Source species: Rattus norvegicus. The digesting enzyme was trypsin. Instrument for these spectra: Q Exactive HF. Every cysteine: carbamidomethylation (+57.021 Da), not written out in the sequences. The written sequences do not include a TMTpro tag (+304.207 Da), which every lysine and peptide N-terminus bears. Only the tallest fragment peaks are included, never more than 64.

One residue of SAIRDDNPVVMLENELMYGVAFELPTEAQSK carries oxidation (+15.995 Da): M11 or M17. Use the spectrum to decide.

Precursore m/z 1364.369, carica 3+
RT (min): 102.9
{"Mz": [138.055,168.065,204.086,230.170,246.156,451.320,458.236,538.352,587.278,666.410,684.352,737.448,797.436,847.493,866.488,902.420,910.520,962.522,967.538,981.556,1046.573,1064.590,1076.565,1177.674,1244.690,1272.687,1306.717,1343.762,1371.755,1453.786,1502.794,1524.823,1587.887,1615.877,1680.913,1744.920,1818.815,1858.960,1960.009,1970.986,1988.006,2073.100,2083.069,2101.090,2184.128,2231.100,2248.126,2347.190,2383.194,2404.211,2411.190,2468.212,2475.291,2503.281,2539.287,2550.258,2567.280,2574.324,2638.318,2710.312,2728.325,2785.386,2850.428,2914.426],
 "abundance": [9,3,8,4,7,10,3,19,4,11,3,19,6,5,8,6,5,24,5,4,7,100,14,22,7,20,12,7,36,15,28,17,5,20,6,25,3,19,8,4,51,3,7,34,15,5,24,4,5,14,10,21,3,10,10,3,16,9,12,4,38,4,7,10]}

M17 accounts for b11+ at 1502.794, b15+ at 1988.006 and b16+ at 2101.090, which M11 cannot do. The peptide is SAIRDDNPVVMLENELM[+15.9949]YGVAFELPTEAQSK, with the modification on M17.

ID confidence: near certain
What each peak is:
1064.59 → y7+
1988.01 → b15+
1371.76 → b10+
2101.09 → b16+
1502.79 → b11+
1744.92 → b13+
2248.13 → b17+
962.52 → b6+
1177.67 → y8+
2468.21 → b19+
1272.69 → b9+
1615.88 → b12+
1858.96 → b14+
538.35 → y2+
737.45 → y4+
1524.82 → y11+
2567.28 → b20+
1453.79 → y10+
2184.13 → b17-CH4SO+
2404.21 → b19-CH4SO+
1076.57 → b7+
2638.32 → b21+
1306.72 → y9+
666.41 → y3+
451.32 → y1+
2914.43 → b23+
2411.19 → b18+
2539.29 → a20+
2503.28 → b20-CH4SO+
2574.32 → b21-CH4SO+
1960.01 → a15+
866.49 → y5+
1343.76 → a10+
2850.43 → b23-CH4SO+
1046.57 → y7-H2O+
1244.69 → a9+
2083.07 → b16-H2O+
1680.91 → y13+
1587.89 → a12+
2383.19 → a18+
847.49 → b5+
967.54 → y6+
2231.10 → b17-NH3+
2785.39 → b22+
2347.19 → y18+
1970.99 → b15-NH3+
2550.26 → b20-NH3+
2073.10 → a16+